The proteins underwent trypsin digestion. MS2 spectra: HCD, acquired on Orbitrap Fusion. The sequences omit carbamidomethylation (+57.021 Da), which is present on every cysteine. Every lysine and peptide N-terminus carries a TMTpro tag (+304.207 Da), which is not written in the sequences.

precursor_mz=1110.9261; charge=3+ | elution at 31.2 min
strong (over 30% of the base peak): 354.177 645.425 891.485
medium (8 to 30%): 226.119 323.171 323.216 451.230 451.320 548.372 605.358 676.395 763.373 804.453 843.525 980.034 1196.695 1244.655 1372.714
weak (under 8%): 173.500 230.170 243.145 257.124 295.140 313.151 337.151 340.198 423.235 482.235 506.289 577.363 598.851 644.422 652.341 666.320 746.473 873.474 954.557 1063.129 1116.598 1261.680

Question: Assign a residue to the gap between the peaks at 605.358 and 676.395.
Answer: Spacing 71.037 -> alanine (A), residue mass 71.037.

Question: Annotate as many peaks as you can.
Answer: [(451.32, "y(1) +K"), (548.37, "y(2) +P"), (645.43, "y(3) +P"), (323.22, "y(3)++"), (746.47, "y(4) +T"), (843.53, "y(5) +P"), (1196.70, "y(8) +PQQ"), (598.85, "y(8)++"), (980.03, "y(15)++"), (506.29, "b(3) +GSG"), (605.36, "b(4) +V"), (676.40, "b(5) +A"), (804.45, "b(6) +Q"), (891.49, "b(7) +S"), (1116.60, "b(9) +PQ"), (1244.66, "b(10) +Q"), (1372.71, "b(11) +Q"), (954.56, "y(6)-NH3"), (873.47, "b(7)-H2O"), (577.36, "a(4)"), (226.12, "int(PQ)"), (257.12, "int(QQ)"), (295.14, "int(QSP-H2O)"), (313.15, "int(QSP)"), (323.17, "int(QPP)"), (354.18, "int(PQQ)"), (451.23, "int(QQPP)"), (482.24, "int(PQQQ)"), (666.32, "int(PQQPSQ)")]

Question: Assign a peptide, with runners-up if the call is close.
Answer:
#1 GSGVAQSPQQQPPQQPSQPQQPTPPK (almost certain)

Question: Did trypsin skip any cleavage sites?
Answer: No.

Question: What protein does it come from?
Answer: Phosphofurin acidic cluster sorting protein 1 (Pacs1, O88588), residues 22 to 47.

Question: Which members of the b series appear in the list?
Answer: b3, b4, b5, b6, b7, b9, b10 and b11.

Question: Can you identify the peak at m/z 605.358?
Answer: That's b(4) at m/z 605.358, in other words the first 4 residues (GSGV), charge 1+.